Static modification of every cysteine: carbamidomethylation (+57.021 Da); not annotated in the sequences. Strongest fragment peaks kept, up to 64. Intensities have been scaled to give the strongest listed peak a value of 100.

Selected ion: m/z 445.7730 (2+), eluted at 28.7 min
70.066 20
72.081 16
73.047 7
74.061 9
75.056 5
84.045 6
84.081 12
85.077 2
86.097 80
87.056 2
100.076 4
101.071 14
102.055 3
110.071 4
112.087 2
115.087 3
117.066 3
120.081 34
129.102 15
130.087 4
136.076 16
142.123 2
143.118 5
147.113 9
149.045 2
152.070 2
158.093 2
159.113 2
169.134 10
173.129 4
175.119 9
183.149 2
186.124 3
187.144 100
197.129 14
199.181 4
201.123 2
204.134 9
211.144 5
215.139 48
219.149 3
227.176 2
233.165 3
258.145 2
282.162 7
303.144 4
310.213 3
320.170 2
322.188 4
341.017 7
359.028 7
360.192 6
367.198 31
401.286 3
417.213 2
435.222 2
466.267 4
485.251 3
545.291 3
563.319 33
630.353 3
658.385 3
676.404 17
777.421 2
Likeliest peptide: TLLPVYGK
Reliability: near certain, 99%
Other contenders: none found
Modified residues: none
Molecular formula: C43H71N9O11
Monoisotopic mass: 889.5273 Da
Intensity explained: 73%
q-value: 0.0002
Residues the ladder does not order: T1-L2
Peak annotations: 147.113 = y(1), 204.134 = y(2), 367.198 = y(3), 466.267 = y(4), 563.319 = y(5), 282.162 = y(5)^2+, 676.404 = y(6), 215.139 = b(2), 129.102 = y(1)-H2O, 130.087 = y(1)-NH3, 186.124 = y(2)-H2O, 197.129 = b(2)-H2O, 310.213 = b(3)-H2O, 74.061 = a(1), 187.144 = a(2), 183.149 = internal-LP-CO, 199.181 = internal-LL-CO, 211.144 = internal-LP, 227.176 = internal-LL, 360.192 = internal-PVY, 417.213 = internal-PVYG, 70.066 = imm P, 72.081 = imm V, 84.081 = imm K-NH3, 86.097 = imm L/I, 136.076 = imm Y

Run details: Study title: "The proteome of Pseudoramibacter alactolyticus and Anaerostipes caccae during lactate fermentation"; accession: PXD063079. Organisms in this study: Anaerostipes caccae and Pseudoramibacter alactolyticus. Sample conditions: material: cells; time: mid-exponential phase. The sample was digested using trypsin. Spectra from Q Exactive, fragmentation method HCD.